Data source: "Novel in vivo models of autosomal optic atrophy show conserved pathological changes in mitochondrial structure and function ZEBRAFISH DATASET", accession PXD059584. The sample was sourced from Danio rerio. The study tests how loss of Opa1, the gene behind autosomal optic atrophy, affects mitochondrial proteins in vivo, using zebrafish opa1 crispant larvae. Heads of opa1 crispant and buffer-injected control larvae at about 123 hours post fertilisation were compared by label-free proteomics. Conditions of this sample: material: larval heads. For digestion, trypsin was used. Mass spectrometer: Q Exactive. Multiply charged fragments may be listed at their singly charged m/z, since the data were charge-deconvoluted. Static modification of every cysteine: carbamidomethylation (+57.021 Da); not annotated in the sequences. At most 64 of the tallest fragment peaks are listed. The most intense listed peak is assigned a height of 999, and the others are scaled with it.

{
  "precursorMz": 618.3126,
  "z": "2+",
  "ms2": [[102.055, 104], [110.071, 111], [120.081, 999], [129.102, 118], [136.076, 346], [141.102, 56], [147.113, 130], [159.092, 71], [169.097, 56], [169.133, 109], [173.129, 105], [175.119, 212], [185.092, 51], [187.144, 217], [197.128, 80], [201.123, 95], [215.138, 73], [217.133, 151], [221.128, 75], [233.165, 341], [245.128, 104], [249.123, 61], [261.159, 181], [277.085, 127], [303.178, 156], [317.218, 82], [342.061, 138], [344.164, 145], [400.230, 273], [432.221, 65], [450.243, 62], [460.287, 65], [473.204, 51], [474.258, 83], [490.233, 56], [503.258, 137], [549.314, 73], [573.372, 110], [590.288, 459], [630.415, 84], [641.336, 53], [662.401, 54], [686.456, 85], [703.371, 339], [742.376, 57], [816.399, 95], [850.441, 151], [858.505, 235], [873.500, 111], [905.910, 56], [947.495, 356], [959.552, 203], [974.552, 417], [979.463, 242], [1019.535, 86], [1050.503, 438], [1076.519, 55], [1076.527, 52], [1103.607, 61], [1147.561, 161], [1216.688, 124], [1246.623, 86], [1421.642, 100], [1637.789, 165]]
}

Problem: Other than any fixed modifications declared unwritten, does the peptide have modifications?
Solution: The answer is no.

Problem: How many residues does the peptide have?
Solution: Its length is 11 residues.

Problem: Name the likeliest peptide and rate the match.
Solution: TDGGGWIVFQR
ID confidence: 0.99

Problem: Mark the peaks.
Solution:
120.08: imm F
159.09: imm W
175.12: y1
303.18: y2
450.24: y3
549.31: y4
662.40: y5
1019.54: y9